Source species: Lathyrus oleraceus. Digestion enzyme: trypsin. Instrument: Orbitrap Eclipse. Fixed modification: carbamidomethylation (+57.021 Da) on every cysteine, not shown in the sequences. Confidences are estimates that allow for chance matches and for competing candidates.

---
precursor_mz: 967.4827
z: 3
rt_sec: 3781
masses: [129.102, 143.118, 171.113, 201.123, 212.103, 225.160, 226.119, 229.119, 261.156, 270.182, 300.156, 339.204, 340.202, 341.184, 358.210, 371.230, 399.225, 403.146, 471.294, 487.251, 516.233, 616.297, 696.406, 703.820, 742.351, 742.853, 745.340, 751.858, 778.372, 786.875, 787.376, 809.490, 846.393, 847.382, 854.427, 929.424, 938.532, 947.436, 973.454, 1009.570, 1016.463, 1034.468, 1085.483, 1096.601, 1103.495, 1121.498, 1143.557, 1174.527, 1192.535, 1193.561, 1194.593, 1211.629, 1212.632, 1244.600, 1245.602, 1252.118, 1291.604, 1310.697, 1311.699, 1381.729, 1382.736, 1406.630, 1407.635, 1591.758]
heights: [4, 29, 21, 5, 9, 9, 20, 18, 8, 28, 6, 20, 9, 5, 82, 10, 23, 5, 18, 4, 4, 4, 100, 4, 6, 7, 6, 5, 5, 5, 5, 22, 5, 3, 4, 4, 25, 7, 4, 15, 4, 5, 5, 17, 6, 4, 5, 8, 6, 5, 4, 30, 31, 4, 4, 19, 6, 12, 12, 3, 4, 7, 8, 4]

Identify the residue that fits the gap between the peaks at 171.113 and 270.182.
Gap 99.069: valine (V), residue mass 99.068.

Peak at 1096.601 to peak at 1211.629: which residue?
Observed difference: 115.028. Matching residue: aspartate (D). Residue mass: 115.027.

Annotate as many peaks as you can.
y2+ (261.156), y3+ (358.210), y4+ (471.294), y6+ (696.406), y7+ (809.490), y8+ (938.532), y9+ (1009.570), y10+ (1096.601), y11+ (1211.629), y12+ (1310.697), y13+ (1381.729), b2+ (171.113), b3+ (270.182), b4+ (399.225), b11+ (1143.557), b12+ (1244.600), y1-H2O+ (129.102), y3-NH3+ (341.184), y11-NH3+ (1194.593), b16-H2O++ (786.875), b20-NH3++ (973.454), a2+ (143.118), a4+ (371.230), internal VE-CO (201.123), internal PN (212.103), internal PQ (226.119), internal VE (229.119), internal LPQ (339.204), internal DSAE (403.146), internal PSSSK (487.251), internal PSSSKE (616.297), b16-H2O++ M+1 (787.376), y11+ M+1 (1212.632), b12+ M+1 (1245.602), y12+ M+1 (1311.699), y13+ M+1 (1382.736)

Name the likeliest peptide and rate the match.
AVVEPSSSKEETTSSAVDSAELPQLPNK [high, 99%]

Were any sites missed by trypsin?
1 missed: after K9.

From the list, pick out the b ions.
b2, b3, b4, b11 and b12.

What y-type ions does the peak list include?
y2, y3, y4, y6, y7, y8, y9, y10, y11, y12 and y13.